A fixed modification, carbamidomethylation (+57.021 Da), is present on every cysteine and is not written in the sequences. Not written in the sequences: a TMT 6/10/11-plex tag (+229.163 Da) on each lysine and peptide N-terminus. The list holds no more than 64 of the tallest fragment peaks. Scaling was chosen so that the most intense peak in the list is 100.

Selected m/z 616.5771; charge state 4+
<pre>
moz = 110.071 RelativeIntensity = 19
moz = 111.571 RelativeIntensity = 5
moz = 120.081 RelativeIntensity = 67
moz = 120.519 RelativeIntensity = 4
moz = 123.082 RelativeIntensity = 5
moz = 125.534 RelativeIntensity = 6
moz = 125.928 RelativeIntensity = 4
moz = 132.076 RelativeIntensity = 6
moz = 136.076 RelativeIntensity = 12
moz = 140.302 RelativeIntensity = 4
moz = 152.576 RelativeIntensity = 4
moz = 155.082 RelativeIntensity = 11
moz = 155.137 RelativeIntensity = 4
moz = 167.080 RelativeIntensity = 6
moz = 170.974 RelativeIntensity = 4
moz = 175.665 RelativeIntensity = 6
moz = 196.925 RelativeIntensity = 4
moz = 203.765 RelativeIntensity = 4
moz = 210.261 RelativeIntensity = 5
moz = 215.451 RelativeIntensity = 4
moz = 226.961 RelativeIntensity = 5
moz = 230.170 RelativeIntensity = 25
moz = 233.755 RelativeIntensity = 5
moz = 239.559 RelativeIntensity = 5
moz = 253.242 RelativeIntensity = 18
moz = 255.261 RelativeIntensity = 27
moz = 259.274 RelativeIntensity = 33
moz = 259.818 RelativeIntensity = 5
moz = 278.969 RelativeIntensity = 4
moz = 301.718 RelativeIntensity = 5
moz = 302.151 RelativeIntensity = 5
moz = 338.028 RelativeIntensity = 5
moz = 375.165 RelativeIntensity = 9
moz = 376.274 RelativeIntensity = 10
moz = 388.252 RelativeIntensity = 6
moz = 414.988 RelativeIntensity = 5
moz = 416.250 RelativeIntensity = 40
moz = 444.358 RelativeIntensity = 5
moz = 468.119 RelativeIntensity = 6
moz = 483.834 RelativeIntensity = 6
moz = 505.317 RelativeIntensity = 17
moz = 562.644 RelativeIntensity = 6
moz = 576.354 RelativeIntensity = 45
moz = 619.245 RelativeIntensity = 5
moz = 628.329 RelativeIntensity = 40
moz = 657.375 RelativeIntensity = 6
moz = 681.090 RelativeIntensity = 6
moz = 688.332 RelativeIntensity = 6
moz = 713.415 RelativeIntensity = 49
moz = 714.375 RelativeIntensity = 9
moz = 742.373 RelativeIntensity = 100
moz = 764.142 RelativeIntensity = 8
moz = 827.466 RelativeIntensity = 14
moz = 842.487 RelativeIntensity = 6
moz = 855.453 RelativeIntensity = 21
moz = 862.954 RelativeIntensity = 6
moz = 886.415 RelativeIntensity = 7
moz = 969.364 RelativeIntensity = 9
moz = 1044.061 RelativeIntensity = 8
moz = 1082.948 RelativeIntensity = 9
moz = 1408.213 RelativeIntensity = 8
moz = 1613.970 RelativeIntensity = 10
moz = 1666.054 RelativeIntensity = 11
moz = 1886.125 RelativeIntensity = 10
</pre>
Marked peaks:
* 376.274 = y1
* 505.317 = y2
* 576.354 = y3
* 713.415 = y4
* 416.250 = b1
* 628.329 = b3
* 742.373 = b4
* 855.453 = b5
* 388.252 = a1
* 714.375 = a4
* 827.466 = a5
* 155.082 = PG internal
* 302.151 = FPG internal
* 375.165 = PGYG internal
* 110.071 = H immonium
* 120.081 = F immonium
* 136.076 = Y immonium
* 230.170 = cleaved tag
Suggested sequence: WPDNIFPGYGFNLHAEK
Confidence: 99%
Modifications: only the fixed ones | Calculated monoisotopic mass: 2462.2789 Da | Bonds covered: 8 of 16 | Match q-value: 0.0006 | Taxon: Mytilus galloprovincialis

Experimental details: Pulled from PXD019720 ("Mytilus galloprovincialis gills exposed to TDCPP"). Taxonomy: Mytilus galloprovincialis. Recorded for this sample: run type: fraction series; material: gills; mixed conditions: control, solvent control (acetone) and TDCPP 10 µg/L at 7 and 28 days; extract: high pH reversed-phase peptide fraction; fraction: fraction 7. The proteins underwent trypsin digestion. The instrument in this experiment was LTQ Orbitrap Elite.